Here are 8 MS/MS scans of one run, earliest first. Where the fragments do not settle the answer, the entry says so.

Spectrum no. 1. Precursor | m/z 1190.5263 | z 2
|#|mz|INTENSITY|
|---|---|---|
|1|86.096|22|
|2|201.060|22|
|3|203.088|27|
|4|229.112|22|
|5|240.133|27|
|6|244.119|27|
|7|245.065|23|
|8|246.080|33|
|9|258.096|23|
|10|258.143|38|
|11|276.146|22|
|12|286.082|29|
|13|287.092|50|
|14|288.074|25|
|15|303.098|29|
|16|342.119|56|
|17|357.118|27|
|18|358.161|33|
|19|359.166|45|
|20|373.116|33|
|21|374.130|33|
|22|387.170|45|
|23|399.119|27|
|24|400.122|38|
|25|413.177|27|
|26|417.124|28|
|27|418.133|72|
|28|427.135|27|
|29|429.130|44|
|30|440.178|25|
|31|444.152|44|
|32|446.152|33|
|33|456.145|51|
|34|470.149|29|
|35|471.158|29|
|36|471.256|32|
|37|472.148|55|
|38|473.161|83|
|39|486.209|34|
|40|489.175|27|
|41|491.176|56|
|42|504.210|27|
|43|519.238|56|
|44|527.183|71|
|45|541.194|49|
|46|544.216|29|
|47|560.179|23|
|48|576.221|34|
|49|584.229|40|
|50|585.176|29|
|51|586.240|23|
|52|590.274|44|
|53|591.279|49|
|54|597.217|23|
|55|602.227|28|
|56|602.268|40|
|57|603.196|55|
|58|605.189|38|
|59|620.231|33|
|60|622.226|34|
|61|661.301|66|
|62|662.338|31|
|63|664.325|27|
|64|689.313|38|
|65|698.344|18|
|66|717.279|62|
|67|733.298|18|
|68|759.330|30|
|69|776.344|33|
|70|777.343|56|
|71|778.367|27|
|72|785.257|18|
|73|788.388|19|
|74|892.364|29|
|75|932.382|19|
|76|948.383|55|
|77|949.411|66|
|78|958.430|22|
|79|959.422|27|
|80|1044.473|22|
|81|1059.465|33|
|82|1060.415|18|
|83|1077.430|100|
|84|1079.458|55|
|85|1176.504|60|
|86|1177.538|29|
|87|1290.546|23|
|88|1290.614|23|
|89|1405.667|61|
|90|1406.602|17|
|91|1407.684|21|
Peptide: MDGNMAILEDIVEGN(+0.98)DAANEEK picked at isotope +1 (favoured, 80%)
Annotation: 86.096 -> L/I immonium, 258.143 -> y2-H2O, 286.082 -> b3-H2O, 358.161 -> int(LED), 400.122 -> b4-H2O, 417.124 -> int(EGN(+0.98)D), 418.133 -> b4, 519.238 -> y4, 590.274 -> y5, 591.279 -> y5 iso1, 603.196 -> b6-NH3, 733.298 -> b7, 776.344 -> y7, 777.343 -> y7 iso1, 948.383 -> y9, 1060.415 -> y10-NH3, 1077.430 -> y10, 1176.504 -> y11

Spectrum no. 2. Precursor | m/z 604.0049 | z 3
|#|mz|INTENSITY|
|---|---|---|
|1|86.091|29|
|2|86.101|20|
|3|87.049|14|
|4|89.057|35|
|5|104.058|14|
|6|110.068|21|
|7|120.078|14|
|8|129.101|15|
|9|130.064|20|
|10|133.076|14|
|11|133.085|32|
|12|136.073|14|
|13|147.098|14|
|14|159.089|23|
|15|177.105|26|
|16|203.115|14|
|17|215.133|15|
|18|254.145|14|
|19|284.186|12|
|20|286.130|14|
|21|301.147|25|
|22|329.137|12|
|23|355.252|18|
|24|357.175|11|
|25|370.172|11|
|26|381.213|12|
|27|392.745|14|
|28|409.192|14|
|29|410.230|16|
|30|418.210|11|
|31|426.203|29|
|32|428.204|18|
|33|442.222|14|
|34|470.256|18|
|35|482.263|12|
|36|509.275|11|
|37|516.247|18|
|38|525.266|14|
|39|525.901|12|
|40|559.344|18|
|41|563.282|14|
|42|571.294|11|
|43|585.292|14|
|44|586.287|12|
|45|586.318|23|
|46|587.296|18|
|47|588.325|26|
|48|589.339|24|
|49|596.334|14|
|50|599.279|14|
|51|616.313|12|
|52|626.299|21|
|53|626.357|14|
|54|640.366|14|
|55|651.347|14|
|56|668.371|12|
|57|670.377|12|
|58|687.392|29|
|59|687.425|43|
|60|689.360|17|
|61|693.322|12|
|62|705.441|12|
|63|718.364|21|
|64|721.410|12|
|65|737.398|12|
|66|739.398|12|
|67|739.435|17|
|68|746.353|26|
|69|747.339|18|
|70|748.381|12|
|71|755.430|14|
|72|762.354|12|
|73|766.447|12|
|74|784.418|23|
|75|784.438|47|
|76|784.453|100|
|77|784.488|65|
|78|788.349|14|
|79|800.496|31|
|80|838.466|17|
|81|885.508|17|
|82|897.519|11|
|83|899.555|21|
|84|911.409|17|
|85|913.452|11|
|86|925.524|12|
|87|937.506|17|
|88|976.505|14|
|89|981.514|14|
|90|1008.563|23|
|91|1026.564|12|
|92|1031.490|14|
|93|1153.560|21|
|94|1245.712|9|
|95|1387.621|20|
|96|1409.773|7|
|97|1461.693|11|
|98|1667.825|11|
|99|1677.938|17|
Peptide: IGIVN(+0.98)GLAWTPVGGDVLK (favoured, 70%)
Annotation: 129.101 -> y1-H2O, 159.089 -> W immonium, 588.325 -> y6, 670.377 -> y7-NH3, 687.392 -> y7, 721.410 -> b8-H2O, 739.435 -> b8, 766.447 -> y8-H2O, 784.453 -> y8, 885.508 -> y9, 897.519 -> a9, 925.524 -> b9, 1008.563 -> b10-H2O, 1026.564 -> b10

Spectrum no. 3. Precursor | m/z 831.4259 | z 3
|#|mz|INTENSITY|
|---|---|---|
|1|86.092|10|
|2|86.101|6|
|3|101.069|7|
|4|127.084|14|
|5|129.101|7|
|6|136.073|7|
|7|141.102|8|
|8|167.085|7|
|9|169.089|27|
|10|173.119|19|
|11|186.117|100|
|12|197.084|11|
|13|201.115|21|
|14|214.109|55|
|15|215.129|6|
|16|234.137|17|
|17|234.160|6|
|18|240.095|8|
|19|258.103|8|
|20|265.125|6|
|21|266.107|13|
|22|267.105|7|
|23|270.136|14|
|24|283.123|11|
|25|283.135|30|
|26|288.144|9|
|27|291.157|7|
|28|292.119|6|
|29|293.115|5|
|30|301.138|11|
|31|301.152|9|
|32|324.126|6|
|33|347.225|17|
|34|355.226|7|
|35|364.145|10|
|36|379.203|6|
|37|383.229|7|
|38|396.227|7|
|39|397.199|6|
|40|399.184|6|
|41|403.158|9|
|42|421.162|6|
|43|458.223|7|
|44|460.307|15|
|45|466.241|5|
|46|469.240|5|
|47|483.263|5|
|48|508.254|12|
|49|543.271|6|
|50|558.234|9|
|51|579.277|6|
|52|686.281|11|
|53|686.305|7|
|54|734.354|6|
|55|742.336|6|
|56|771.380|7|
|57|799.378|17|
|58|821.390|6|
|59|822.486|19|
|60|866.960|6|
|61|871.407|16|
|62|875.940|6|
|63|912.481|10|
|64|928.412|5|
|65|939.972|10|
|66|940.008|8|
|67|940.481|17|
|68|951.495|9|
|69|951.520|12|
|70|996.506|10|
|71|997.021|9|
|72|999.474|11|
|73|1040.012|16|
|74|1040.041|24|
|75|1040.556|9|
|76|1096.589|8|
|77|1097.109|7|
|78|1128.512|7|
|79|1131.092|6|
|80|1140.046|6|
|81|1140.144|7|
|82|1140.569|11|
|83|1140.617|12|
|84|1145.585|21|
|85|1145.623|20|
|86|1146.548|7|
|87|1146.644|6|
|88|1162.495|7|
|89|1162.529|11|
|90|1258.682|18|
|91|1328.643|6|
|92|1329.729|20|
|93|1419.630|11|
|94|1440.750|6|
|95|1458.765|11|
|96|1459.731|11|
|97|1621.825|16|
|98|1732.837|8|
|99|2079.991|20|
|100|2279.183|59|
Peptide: NVSLSIEQYEAIH(+57.02)EAYQILSK (probable, 90%)
Modified residues: carbamidomethylation on H13 | Molecular formula: C111H174N28O37 | Intensity explained: 32% | Bond coverage: 15 of 20 | Protein: HopQ (hopQ, Q3KRW4)
Annotation: 283.135 -> b3-H2O, 301.152 -> b3, 347.225 -> y3, 396.227 -> b4-H2O, 458.223 -> int(SIEQ), 460.307 -> y4, 483.263 -> b5-H2O, 508.254 -> int(EAIH(+57.02)), 558.234 -> int(H(+57.02)EAY), 771.380 -> b13(2+), 822.486 -> y7, 871.407 -> b15(2+), 939.972 -> y15(2+), 940.481 -> y15(2+) iso1, 951.520 -> y8, 996.506 -> y16(2+), 1040.012 -> y17(2+), 1131.092 -> y19-H2O(2+), 1145.585 -> y9, 1146.548 -> b10-NH3, 1258.682 -> y10, 1329.729 -> y11, 1440.750 -> y12-H2O, 1458.765 -> y12, 1621.825 -> y13, 1732.837 -> y14-NH3, 2279.183 -> y19

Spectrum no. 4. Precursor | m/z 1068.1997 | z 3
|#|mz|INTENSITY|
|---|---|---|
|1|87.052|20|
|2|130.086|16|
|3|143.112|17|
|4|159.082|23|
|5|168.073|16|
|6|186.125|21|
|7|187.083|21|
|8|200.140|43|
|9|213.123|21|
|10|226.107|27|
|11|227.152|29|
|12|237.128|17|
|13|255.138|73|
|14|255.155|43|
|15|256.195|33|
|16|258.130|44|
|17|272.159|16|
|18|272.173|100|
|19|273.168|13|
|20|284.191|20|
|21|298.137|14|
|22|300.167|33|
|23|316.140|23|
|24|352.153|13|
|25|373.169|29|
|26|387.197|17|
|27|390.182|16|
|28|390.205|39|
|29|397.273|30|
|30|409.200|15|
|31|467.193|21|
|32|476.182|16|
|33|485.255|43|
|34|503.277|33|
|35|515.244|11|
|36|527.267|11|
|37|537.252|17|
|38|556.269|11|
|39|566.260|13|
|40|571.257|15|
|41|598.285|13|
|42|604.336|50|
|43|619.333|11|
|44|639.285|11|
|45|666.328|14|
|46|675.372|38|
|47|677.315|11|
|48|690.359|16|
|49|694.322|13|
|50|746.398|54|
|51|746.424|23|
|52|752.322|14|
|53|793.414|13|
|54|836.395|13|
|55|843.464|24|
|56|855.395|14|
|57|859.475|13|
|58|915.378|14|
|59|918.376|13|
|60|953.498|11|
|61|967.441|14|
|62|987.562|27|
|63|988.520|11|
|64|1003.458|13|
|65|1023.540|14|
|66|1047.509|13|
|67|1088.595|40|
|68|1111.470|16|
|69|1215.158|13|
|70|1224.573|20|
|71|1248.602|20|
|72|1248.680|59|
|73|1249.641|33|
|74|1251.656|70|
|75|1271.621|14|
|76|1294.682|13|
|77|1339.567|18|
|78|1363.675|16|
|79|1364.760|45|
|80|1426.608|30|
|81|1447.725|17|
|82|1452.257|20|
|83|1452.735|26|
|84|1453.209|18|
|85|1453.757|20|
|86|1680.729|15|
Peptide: WLSDLC(+57.02)KEQGIEHEIIYTQIAATINEK (favoured, 65%) / WLSDLC(+57.02)QEQGIEHEIIYTQIAATINEK (outside chance, 25%)
Another sequence also explains some of the peaks.
Annotation, taking the likeliest candidate: 130.086 -> y1-NH3, 272.173 -> a2, 300.167 -> b2, 373.169 -> y3-NH3, 387.197 -> b3, 390.205 -> y3, 476.182 -> int(SDLC(+57.02)), 503.277 -> y4, 604.336 -> y5, 675.372 -> y6, 746.398 -> y7, 859.475 -> y8, 987.562 -> y9, 1088.595 -> y10, 1251.656 -> y11, 1364.760 -> y12

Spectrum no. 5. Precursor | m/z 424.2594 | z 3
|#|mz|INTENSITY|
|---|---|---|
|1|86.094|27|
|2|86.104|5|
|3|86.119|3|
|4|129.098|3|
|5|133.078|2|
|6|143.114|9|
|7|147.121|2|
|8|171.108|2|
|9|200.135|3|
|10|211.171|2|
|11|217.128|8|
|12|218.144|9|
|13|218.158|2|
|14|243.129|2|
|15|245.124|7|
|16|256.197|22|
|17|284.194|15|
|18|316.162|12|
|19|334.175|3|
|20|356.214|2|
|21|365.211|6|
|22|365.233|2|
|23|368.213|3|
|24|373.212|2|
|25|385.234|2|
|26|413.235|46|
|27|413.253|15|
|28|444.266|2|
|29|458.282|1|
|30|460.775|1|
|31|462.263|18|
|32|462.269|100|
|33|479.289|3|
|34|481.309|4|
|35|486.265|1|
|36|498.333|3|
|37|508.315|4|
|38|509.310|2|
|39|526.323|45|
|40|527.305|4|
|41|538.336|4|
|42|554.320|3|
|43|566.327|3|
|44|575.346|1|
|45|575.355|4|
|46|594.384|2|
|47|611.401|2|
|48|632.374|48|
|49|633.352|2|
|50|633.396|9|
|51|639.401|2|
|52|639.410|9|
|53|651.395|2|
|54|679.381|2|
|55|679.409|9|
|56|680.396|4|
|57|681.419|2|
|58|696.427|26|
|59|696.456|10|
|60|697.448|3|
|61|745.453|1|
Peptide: (+57.02)-LLELLGLPFAK (favoured, 75%)
Annotation: 86.094 -> L/I immonium, 284.194 -> b2, 316.162 -> int(PFA), 356.214 -> int(LEL), 413.235 -> b3, 462.269 -> y4, 508.315 -> b4-H2O, 526.323 -> b4, 575.355 -> y5, 632.374 -> y6, 639.410 -> b5, 696.427 -> b6, 745.453 -> y7

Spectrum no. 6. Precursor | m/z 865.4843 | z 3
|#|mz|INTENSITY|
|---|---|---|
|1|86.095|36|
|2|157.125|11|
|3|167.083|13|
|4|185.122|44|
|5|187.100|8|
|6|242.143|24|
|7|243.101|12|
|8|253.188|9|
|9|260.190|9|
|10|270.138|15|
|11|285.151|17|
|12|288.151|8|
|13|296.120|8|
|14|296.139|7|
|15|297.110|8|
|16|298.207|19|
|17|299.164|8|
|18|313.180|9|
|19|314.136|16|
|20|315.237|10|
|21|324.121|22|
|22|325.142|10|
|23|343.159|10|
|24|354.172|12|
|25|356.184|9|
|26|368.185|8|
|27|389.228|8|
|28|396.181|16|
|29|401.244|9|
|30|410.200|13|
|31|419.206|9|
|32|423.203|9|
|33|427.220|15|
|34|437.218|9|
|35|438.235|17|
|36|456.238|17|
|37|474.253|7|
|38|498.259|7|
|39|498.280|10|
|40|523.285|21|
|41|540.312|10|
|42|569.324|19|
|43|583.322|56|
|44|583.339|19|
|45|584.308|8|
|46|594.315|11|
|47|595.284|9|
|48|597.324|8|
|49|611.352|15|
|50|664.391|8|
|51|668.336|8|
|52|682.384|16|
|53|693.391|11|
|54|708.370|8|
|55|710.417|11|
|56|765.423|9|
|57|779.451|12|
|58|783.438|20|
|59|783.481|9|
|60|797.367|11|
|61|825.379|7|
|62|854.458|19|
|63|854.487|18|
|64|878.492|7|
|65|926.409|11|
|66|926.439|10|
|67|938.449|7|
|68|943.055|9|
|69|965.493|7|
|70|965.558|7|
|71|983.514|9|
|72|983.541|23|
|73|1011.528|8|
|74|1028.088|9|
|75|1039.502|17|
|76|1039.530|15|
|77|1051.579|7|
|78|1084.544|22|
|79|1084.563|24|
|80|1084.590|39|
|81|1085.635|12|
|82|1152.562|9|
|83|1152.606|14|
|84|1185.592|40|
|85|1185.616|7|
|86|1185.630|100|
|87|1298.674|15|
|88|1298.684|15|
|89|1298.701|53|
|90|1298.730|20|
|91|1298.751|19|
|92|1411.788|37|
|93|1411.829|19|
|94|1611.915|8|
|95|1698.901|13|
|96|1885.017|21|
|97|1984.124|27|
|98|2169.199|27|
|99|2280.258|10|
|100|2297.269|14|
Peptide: IALQNAVSVSSLLLTTEATVH(+57.02)EIK (uncertain, 55%) / IALQNAVSVSSLLLTTEATVHE(+57.02)IK (outside chance, 20%)
The site of the modification is ambiguous.
Annotation, taking the likeliest candidate: 86.095 -> L/I immonium, 298.207 -> b3, 419.206 -> int(H(+57.02)EI-H2O), 437.218 -> int(H(+57.02)EI), 523.285 -> b5-NH3, 540.312 -> b5, 583.322 -> y4, 584.308 -> y10-H2O(2+), 594.315 -> b6-NH3, 611.352 -> b6, 664.391 -> y5-H2O, 682.384 -> y5, 693.391 -> b7-NH3, 710.417 -> b7, 765.423 -> y6-H2O, 779.451 -> b8-H2O, 783.438 -> y6, 854.487 -> y7, 878.492 -> b9-H2O, 965.493 -> y8-H2O, 965.558 -> b10-H2O, 983.514 -> y8, 983.541 -> b10, 1028.088 -> y19(2+), 1084.563 -> y9, 1185.616 -> y10, 1298.701 -> y11, 1411.788 -> y12, 1611.915 -> b16, 1698.901 -> y15, 1885.017 -> y17, 1984.124 -> y18, 2169.199 -> y20, 2297.269 -> y21

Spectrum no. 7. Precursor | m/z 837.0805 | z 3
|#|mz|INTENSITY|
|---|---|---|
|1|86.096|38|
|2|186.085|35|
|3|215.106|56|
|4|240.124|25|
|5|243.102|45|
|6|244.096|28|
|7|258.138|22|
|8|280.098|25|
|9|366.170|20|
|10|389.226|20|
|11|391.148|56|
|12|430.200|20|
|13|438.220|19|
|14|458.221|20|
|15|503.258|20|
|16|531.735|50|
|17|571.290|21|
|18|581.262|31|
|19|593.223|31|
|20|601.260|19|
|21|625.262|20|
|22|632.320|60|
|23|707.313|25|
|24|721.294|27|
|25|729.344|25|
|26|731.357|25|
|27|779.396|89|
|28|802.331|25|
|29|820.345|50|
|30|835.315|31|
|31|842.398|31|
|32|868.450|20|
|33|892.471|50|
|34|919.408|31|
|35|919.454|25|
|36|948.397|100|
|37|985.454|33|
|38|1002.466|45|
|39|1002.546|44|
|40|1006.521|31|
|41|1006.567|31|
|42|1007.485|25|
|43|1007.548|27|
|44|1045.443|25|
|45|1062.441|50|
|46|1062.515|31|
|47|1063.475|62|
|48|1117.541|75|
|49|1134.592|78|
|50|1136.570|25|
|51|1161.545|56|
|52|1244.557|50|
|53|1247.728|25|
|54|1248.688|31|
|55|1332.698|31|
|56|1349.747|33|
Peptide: NAPH(+57.02)NEDLNVTLQNIFNEIEK (outside chance, 20%) / NAPHNE(+57.02)DLNVTLQNIFNEIEK (outside chance, 5%) / NAPHNED(+57.02)LNVTLQNIFNEIEK (outside chance, 5%)
The site of the modification is ambiguous.
Annotation, taking the likeliest candidate: 86.096 -> L/I immonium, 186.085 -> b2, 503.258 -> int(QNIF), 531.735 -> b9(2+), 581.262 -> b10(2+), 632.320 -> y5, 779.396 -> y6, 892.471 -> y7, 1006.521 -> y8, 1045.443 -> b9-NH3, 1062.441 -> b9, 1117.541 -> b19(2+), 1134.592 -> y9, 1161.545 -> b10, 1244.557 -> b11-H2O

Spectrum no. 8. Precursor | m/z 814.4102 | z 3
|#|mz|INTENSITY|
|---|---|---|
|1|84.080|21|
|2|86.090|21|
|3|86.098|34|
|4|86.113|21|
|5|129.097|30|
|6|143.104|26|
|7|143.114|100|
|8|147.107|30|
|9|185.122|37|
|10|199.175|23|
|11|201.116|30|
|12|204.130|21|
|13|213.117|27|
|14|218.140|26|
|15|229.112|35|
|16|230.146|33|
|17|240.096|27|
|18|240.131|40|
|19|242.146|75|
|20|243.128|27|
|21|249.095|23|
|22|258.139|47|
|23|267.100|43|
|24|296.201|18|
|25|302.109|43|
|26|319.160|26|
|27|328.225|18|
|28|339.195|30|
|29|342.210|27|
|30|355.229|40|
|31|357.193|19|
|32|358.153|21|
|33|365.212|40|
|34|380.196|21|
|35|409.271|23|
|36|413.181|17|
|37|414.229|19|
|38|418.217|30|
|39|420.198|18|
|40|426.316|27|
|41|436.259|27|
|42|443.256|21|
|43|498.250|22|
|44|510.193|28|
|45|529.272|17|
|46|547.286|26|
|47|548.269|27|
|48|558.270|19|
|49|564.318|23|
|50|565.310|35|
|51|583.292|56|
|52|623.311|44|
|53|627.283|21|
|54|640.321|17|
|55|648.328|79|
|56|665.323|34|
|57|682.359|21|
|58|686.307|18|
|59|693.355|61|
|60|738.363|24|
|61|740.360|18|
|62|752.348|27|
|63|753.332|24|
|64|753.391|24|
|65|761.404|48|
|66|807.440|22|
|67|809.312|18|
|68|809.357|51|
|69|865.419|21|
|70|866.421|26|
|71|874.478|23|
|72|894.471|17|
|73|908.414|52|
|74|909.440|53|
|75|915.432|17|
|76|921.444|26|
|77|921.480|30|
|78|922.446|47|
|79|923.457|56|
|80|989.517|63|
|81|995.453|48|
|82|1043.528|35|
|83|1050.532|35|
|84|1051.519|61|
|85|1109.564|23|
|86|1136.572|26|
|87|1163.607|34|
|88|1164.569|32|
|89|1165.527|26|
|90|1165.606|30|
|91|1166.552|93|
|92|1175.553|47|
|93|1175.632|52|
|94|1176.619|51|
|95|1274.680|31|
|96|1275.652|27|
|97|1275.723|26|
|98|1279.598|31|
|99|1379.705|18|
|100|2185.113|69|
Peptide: (+57.02)-LSVGIEHEQDLLEDLEQAFAK (uncertain, 40%)
Annotation: 84.080 -> K-NH3 immonium, 86.098 -> L/I immonium, 230.146 -> a2, 240.131 -> b2-H2O, 365.212 -> y3, 414.229 -> b4, 436.259 -> y4, 547.286 -> y5-NH3, 564.318 -> y5, 693.355 -> y6, 866.421 -> b15-NH3(2+), 894.471 -> a8, 921.480 -> y8, 922.446 -> b8, 1050.532 -> b9, 1163.607 -> y10, 1165.527 -> b10

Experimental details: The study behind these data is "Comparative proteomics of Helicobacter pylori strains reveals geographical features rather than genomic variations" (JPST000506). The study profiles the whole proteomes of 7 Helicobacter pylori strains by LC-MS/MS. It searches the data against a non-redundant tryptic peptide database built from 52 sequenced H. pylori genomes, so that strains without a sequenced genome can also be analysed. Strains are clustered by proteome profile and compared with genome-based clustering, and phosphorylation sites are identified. Sample conditions: organism: Helicobacter pylori. Digested with trypsin.